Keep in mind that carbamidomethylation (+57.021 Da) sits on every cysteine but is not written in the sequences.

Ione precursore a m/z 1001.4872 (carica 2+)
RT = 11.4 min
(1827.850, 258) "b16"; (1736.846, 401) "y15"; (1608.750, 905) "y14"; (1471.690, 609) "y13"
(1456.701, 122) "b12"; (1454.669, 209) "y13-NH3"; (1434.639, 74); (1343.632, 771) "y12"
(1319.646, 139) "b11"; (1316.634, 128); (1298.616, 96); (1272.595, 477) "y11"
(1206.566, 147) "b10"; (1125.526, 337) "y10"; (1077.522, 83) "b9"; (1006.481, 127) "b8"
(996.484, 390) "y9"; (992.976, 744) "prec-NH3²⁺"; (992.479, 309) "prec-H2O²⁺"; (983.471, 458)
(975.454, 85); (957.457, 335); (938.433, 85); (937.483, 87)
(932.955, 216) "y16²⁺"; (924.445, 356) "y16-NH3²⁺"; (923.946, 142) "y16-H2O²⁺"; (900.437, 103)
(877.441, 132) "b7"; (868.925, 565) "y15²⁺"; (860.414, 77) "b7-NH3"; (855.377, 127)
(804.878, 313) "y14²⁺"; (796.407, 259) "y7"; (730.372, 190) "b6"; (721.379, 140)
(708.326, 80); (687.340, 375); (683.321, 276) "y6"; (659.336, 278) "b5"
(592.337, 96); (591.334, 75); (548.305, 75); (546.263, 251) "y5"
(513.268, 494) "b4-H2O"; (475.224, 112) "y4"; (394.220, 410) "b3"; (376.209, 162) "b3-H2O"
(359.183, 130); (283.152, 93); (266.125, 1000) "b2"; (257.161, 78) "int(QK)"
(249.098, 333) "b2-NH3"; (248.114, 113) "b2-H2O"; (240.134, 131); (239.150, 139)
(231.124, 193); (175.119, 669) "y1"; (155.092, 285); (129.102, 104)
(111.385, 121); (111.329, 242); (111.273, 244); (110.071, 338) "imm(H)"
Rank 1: HQKHQAFEAELHANADR (confident)
Modifications: none
Formula: C85H128N30O27
Bonds covered: 14 of 16
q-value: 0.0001
Source protein: Spectrin alpha chain, non-erythrocytic 1 (SPTAN1, Q13813)
Taxon: Homo sapiens

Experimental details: Taxonomy: Homo sapiens. Recorded for this sample: material: right atrium biopsy; clinical group: mitral valve regurgitation; fraction: 8. The digesting enzyme was trypsin. Mass spectrometer: Q Exactive. Fragmentation method: HCD.